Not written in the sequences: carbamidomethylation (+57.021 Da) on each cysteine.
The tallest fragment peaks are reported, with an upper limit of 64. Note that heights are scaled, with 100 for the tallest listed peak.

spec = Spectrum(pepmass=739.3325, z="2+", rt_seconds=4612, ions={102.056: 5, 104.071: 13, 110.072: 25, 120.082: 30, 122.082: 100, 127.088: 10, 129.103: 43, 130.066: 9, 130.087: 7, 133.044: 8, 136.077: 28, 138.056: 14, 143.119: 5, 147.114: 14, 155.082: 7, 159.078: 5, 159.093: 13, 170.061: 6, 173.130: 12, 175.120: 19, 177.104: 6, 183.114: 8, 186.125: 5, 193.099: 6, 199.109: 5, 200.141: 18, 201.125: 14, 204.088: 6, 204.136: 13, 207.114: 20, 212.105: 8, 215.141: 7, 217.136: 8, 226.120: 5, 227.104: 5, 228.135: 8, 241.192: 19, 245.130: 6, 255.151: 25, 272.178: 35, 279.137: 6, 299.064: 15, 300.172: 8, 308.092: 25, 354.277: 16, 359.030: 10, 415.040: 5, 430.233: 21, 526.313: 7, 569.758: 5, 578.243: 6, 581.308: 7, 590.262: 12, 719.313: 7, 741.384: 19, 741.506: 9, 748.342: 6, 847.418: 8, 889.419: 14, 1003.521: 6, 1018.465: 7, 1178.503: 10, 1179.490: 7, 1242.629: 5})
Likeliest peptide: WLCEGLECPEGK
Estimated probability: 0.99
Modifications: only the fixed ones
Molecular formula: C63H96N16O21S2
Theoretical neutral mass: 1476.6377 Da
Error: +8.6 ppm
Cleavages seen: 8 of 11
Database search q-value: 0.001
Species: Ixodes scapularis
Termini: one end was not made by the enzyme
Order taken from the database: W1-L2, G5-L6, P9-E10
Annotated peaks: imm E at 102.056; y1-18 at 129.103; y1-17 at 130.087; imm C(cam) at 133.044; y1 at 147.114; imm W at 159.093; y2-18 at 186.125; y2 at 204.136; a2 at 272.178; b2 at 300.172; y4 at 430.233; y5 at 590.262; y6 at 719.313; y8 at 889.419; y9 at 1018.465; y10 at 1178.503

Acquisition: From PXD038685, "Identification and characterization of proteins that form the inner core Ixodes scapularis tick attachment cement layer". Species in the dataset: Ixodes scapularis and Oryctolagus cuniculus. Sample conditions: extract: urea protein extract, trypsin digest. Protease used: trypsin. The instrument used was Q Exactive HF.